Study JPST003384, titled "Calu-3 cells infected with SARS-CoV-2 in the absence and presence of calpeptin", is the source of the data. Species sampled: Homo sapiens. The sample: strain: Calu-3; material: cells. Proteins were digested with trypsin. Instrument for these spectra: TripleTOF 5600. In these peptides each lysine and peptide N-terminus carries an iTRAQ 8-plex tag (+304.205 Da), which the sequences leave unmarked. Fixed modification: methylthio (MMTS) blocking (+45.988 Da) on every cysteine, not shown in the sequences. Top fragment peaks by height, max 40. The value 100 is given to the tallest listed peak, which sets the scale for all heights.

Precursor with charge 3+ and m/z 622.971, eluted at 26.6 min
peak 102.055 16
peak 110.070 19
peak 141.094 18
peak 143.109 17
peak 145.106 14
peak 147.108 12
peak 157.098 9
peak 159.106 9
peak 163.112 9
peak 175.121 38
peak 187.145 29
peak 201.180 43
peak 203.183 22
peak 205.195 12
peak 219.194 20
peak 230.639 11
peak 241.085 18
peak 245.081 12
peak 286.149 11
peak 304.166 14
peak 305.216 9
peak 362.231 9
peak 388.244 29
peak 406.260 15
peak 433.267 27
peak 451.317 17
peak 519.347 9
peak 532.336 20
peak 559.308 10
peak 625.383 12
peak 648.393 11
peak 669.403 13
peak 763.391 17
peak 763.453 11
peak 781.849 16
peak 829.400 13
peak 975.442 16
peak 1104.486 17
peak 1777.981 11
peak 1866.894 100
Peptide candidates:
1. TLEDEEEQERER (confident)
Modified residues: only the fixed ones; Calculated monoisotopic mass: 1865.8910 Da; Intensity explained: 25%; Bonds covered: 8 of 11; Protein's organism: Homo sapiens; Order not shown by the fragments: E6-E9
Assignments: 102.055 E immonium, 175.121 y1, 230.639 y3^2, 286.149 y2-H2O, 304.166 y2, 305.216 intact tag, 406.260 b1, 519.347 b2, 648.393 b3, 829.400 y6-NH3, 975.442 y7, 1104.486 y8